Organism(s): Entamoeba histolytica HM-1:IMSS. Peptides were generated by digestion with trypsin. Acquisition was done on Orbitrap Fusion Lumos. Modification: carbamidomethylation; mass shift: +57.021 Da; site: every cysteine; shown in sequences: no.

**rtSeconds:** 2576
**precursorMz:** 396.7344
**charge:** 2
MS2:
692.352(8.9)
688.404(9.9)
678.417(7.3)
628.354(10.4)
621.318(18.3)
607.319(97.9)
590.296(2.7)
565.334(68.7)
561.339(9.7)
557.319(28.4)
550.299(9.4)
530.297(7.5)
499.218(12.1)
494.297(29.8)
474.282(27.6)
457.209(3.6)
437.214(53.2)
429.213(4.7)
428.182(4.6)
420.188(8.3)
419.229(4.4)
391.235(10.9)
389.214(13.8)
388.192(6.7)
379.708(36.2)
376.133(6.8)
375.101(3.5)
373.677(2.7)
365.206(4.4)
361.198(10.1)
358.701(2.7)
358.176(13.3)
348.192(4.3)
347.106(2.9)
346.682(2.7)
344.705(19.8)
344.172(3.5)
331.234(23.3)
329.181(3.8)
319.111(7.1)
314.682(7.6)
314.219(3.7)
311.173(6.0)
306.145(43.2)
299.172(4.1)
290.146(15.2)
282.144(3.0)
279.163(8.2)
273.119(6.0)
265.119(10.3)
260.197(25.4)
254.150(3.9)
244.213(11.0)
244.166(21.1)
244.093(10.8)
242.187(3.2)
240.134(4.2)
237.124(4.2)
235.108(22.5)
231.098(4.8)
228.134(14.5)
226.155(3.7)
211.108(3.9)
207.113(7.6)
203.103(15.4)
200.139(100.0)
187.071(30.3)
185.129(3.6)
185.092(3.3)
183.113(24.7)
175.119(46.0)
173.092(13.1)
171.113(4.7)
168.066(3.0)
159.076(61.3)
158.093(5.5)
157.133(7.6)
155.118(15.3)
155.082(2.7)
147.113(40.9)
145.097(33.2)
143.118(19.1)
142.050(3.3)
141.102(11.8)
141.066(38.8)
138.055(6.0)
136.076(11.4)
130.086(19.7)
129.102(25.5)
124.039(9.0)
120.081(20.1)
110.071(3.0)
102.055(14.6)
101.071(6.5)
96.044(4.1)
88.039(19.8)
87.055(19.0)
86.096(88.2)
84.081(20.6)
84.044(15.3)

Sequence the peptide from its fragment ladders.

Charge 2+ and m/z 396.7344 put the neutral mass of the precursor at 791.454 Da.

From the C-terminus, the y series, with water plus one proton (19.018) as its origin:
y1 147.113: +128.095 = K
y2 260.197: +113.084 = L/I
y3 331.234: +71.037 = A
y4 494.297: +163.063 = Y
y5 565.334: +71.037 = A
y6 678.417: +113.083 = L/I
Subtracting the last y ion from MH+: 114.04 = N

b series, N-terminal end first, starting from the mass of a proton (1.007):
b2 228.134: +227.127 = a gap consistent with A + R, or L/I + N, or Q + V
b3 299.172: +71.038 = A

Peptide match NLAYAIK; calc. mass 791.454 Da. These steps cannot tell L from I.

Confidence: secure, 99%
Interpreted peaks: 147.113 (y1+) | 260.197 (y2+) | 331.234 (y3+) | 494.297 (y4+) | 565.334 (y5+) | 678.417 (y6+) | 228.134 (b2+) | 299.172 (b3+) | 129.102 (y1-H2O+) | 130.086 (y1-NH3+) | 242.187 (y2-H2O+) | 211.108 (b2-NH3+) | 282.144 (b3-NH3+) | 87.055 (a1+) | 200.139 (a2+) | 306.145 (int(AYA)) | 348.192 (int(LAY)) | 419.229 (int(LAYA)) | 84.081 (imm. K-NH3) | 86.096 (imm. L/I) | 136.076 (imm. Y)